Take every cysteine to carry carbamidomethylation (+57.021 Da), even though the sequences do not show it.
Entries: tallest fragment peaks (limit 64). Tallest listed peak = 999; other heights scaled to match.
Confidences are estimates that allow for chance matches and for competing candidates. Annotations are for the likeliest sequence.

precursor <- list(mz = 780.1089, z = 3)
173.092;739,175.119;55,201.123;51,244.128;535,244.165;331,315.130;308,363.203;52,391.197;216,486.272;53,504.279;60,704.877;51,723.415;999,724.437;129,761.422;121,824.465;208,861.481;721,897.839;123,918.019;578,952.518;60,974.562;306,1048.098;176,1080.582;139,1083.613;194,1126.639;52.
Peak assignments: 175.119: y1, 723.415: y6, 824.465: y7, 952.518: y8, 1080.582: y9, 704.877: y12(2+), 761.422: y13(2+), 861.481: y15(2+), 918.019: y16(2+), 974.562: y17(2+), 1048.098: y18(2+), 1083.613: y19(2+), 173.092: b2, 244.128: b3, 391.197: b4, 504.279: b5, 486.272: b5-18, 363.203: a4, 201.123: IS internal
Suggested sequence: TAAFLISIISQLQQTPPPKER (confidence 99%)
Theoretical neutral mass: 2337.3056 Da

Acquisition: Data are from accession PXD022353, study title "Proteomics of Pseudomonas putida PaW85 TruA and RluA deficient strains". The sample was prepared from Pseudomonas putida KT2440. Conditions of this sample: strain: PaW85 (KT2440 isogenic); material: whole cells; genotype: truA deletion; medium: M9 glucose + casamino acids; time: mid-log phase. The peptides come from proteins digested with trypsin. MS instrument: LTQ Orbitrap XL.